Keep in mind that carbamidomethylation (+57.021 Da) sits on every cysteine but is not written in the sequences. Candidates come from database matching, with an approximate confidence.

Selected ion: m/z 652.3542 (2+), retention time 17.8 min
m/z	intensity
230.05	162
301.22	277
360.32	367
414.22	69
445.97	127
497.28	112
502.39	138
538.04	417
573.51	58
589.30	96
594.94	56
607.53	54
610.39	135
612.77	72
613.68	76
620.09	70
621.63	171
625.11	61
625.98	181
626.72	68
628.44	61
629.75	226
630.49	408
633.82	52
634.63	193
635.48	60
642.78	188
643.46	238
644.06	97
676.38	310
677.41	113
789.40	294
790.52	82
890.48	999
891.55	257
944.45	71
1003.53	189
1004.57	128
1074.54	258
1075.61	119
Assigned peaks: y3 +KGR at 360.32, y5 +ND at 589.30, y6 +S at 676.38, y7 +I at 789.40, y8 +T at 890.48, y8^2+ at 445.97, y9 +I at 1003.53, y9^2+ at 502.39, y10 +A at 1074.54, y10^2+ at 538.04, b2 +TQ at 230.05, b3 +A at 301.22, b4 +I at 414.22, b6 +TI at 628.44, b9 +SND at 944.45, b5-H2O at 497.28, b6-H2O at 610.39, precursor-H2O^2+ at 643.46, y6 isotope at 677.41, y7 isotope at 790.52, y8 isotope at 891.55, y9 isotope at 1004.57, y10 isotope at 1075.61
Proposed peptide: TQAITISNDKGR
Match confidence: almost certain, 99%
Chemical formula: C53H94N18O20; Calculated mass: 1302.6892 Da; Error: +3.6 ppm; Share of listed intensity explained: 71%; Bonds covered: 7 of 11; Neutral mass: 1302.694 Da

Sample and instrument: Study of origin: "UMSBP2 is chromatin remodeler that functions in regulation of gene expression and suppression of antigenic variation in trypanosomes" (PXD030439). Sample species: Trypanosoma brucei. The study examines whether the Trypanosoma brucei zinc-finger protein UMSBP2 acts as a chromatin remodeler. Proteins binding UMSBP2 were captured from cell lysate on an affinity column carrying UMSBP2, eluted with high salt, separated by SDS-PAGE, and gel bands were identified by LC-MS/MS. Sample conditions: material: cell lysate; treatment: affinity pull-down with TbUMSBP2 bait; extract: high-salt eluate, SDS-PAGE gel band, tryptic digest. Cleaved with trypsin. Spectra from LTQ Orbitrap, fragmentation method CID. MS2 resolution: low (0.5 m/z tolerance).